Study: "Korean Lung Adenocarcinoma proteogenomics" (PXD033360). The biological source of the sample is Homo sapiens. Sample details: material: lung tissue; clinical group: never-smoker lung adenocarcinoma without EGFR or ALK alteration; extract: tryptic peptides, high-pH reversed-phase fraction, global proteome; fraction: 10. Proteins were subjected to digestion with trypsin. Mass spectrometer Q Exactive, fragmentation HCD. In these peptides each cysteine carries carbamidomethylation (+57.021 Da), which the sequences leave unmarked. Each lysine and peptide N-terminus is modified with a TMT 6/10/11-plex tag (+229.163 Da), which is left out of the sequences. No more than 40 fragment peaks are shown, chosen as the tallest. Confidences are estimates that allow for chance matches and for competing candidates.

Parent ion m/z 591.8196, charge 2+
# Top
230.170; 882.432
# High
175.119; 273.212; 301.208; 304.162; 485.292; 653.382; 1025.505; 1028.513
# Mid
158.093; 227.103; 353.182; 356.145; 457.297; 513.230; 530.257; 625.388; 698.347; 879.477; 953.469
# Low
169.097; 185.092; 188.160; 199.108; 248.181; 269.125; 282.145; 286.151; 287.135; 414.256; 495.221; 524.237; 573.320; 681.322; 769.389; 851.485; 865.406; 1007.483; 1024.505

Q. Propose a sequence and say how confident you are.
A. AP(ox)APAPEER (confidence 90%)

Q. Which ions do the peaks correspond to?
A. y(1)-NH3 (158.093), int. AP (169.097), y(1) (175.119), int. P(ox)A (185.092), int. PE-CO (199.108), int. PE (227.103), whole tag (230.170), a(1) (273.212), int. P(ox)AP (282.145), y(2)-H2O (286.151), y(2)-NH3 (287.135), b(1) (301.208), y(2) (304.162), int. P(ox)APA (353.182), int. PEE (356.145), b(2) (414.256), a(3) (457.297), b(3) (485.292), y(4)-NH3 (513.230), int. PAPEE (524.237), y(4) (530.257), a(5) (625.388), b(5) (653.382), y(6)-NH3 (681.322), y(6) (698.347), y(7) (769.389), a(7) (851.485), y(8)-NH3 (865.406), b(7) (879.477), y(8) (882.432)

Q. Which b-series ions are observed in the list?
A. b1, b2, b3, b5 and b7.

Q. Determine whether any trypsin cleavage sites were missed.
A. Count: 0.

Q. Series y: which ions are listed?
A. y1, y2, y4, y6, y7 and y8.